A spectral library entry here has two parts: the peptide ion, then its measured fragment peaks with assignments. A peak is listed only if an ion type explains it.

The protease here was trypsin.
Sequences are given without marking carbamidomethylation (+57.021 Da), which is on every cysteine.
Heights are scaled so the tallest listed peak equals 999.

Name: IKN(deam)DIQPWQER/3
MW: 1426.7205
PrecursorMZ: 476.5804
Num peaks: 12
101.071 154 imm. Q
159.091 84 imm. W
175.119 416 y1
242.186 114 b2
304.161 86 y2
358.180 200 y5^2
432.219 301 y3
472.240 284 b4
585.325 84 b5
618.299 300 y4
715.351 999 y5
826.383 99 y6-NH3
Chance of being right: 0.95